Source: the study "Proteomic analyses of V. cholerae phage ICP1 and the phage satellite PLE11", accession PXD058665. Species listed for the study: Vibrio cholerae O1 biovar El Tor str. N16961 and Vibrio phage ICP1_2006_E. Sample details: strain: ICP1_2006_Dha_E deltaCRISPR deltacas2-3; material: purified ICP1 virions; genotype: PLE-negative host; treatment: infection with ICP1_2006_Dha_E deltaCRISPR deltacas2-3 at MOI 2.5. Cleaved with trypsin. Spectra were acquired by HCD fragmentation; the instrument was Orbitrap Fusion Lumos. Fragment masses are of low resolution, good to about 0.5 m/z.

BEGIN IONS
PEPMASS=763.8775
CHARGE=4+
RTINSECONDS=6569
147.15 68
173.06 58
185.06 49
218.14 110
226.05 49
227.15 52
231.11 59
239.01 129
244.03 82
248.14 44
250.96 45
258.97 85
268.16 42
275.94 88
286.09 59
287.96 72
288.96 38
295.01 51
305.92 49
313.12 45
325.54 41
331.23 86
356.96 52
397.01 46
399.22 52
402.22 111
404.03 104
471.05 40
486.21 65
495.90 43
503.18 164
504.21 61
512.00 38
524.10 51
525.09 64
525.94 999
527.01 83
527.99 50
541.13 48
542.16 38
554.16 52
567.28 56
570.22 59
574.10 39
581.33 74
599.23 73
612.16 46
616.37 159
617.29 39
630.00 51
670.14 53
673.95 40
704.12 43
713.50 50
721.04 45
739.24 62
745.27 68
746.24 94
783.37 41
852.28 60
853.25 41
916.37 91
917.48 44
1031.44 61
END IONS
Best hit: DC[Carbamidomethyl]QYTALLE[Methyl]DKILAEDEDGNEITALAK
Posterior probability: 0.25
Alternatives: DC[Carbamidomethyl]QYTALLEDKILAEDE[Methyl]DGNEITALAK (0.20); DC[Carbamidomethyl]QYTALLEDKILAE[Methyl]DEDGNEITALAK (0.20); DC[Carbamidomethyl]QYTALLED[Methyl]KILAEDEDGNEITALAK (0.10)
The doubt is over which residue is modified.
Annotation, taking the likeliest candidate:
* 147.15 = y1
* 218.14 = y2
* 258.97 = b2-NH3
* 275.94 = b2
* 313.12 = y3-H2O
* 331.23 = y3
* 402.22 = y4
* 404.03 = b3
* 486.21 = y5-NH3
* 503.18 = y5
* 504.21 = y5 isotope
* 616.37 = y6
* 617.29 = y6 isotope
* 739.24 = b6
* 745.27 = y7
* 852.28 = b7
* 853.25 = b7 isotope
* 916.37 = y9
* 917.48 = y9 isotope
* 1031.44 = y10